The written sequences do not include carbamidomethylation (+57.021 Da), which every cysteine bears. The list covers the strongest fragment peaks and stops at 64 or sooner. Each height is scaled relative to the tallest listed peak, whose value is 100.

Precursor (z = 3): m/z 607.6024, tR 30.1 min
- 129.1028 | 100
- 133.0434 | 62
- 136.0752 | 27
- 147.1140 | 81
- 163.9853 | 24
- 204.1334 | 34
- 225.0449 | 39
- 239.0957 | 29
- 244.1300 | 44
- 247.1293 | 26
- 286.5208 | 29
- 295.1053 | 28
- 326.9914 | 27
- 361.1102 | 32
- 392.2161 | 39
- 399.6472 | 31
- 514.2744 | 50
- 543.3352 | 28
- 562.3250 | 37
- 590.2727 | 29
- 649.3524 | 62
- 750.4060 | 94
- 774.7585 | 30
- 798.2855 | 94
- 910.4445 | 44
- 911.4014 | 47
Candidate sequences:
* DGACHEQICTSGLTSGK: very strong, 99%
Modifications: only the fixed ones | Elemental formula: C71H117N23O29S2 | Calculated monoisotopic mass: 1819.7829 Da | Precursor error: +1.4 ppm | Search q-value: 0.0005 | Observed mass: 1819.785 Da
Fragment matches:
* 129.1028 = y1-H2O
* 133.0434 = imm. C(cam)
* 147.1140 = y1
* 204.1334 = y2
* 392.2161 = y4
* 399.6472 = b7²⁺
* 562.3250 = y6
* 649.3524 = y7
* 750.4060 = y8
* 798.2855 = b7
* 910.4445 = y9

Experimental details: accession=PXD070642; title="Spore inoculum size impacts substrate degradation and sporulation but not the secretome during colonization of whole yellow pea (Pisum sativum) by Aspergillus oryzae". Species listed for the study: Lathyrus oleraceus and Aspergillus oryzae RIB40. Sample details: material: aqueous extract of colonized pea; time: 7 days; medium: whole yellow pea (solid-state fermentation). Proteins were proteolysed with trypsin. The measurements were made on Orbitrap Exploris 480.